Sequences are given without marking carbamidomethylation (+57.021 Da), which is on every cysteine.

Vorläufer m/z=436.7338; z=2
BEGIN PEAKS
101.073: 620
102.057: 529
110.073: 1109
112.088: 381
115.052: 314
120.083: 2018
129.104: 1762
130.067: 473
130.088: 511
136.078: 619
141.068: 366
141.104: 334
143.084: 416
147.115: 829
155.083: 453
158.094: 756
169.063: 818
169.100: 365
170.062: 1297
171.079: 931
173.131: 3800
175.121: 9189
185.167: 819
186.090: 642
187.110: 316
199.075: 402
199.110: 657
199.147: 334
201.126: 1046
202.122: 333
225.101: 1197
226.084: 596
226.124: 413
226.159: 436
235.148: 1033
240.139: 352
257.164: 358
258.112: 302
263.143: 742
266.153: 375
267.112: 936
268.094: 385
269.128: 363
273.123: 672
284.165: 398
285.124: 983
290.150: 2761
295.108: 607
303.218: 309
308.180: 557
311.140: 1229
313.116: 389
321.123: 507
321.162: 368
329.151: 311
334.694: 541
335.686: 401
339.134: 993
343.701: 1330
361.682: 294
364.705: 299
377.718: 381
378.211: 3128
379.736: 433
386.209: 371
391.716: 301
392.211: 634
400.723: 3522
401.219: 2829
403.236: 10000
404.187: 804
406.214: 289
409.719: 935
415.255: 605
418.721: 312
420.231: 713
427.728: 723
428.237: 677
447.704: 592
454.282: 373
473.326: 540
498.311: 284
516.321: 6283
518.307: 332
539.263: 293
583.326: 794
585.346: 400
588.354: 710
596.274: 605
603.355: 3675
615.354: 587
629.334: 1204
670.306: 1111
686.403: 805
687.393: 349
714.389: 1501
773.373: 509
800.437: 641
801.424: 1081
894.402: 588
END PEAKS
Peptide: AN(-nh3)TSILDR, probability 0.70
Fragment matches:
175.121,y1
290.150,y2
403.236,y3
516.321,y4
603.355,y5
801.424,y7
401.219,y7(2+)
169.063,b2
158.094,y1-NH3
273.123,y2-NH3
386.209,y3-NH3
498.311,y4-H2O
585.346,y5-H2O
343.701,y6-H2O(2+)
392.211,y7-H2O(2+)
339.134,b4-H2O
141.068,a2
427.728,parent-H2O(2+)
112.088,imm. R-NH3

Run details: Conditions of this sample: material: bacterial cells; medium: meat simulation medium; time: exponential growth phase. Protease for the digest: trypsin. Instrument used: Q Exactive HF-X. Fragmentation used: HCD.